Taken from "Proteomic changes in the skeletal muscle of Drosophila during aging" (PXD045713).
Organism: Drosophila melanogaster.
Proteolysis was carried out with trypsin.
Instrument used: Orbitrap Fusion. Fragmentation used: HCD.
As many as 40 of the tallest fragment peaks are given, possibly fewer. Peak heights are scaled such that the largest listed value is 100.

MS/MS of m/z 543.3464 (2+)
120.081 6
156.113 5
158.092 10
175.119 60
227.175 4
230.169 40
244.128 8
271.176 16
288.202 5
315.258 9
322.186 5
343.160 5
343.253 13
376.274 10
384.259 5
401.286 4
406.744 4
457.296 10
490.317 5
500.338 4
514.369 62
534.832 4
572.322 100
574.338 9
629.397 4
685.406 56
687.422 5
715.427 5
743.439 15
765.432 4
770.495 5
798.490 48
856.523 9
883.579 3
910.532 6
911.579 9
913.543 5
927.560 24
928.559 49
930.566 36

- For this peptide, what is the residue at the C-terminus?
  Arginine, R.

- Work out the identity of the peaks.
  175.119 is y1 | 288.202 is y2 | 401.286 is y3 | 514.369 is y4 | 629.397 is y5 | 743.439 is y6 | 343.253 is b1 | 457.296 is b2 | 572.322 is b3 | 685.406 is b4 | 798.490 is b5 | 911.579 is b6 | 158.092 is y1-NH3 | 271.176 is y2-NH3 | 384.259 is y3-NH3 | 315.258 is a1 | 770.495 is a5 | 883.579 is a6 | 534.832 is parent-NH3++ | 227.175 is internal IL | 343.160 is internal NDI | 230.169 is tag ion

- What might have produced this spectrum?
  [TMT6plex]-LNDILLR
Match confidence: secure
Other possibilities: none

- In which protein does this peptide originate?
  Exocyst complex component 5 (Sec10, Q9XTM1), residues 445 to 451; it is shared, with other genes numbering 3.

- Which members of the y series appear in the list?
  y1, y2, y3, y4, y5 and y6.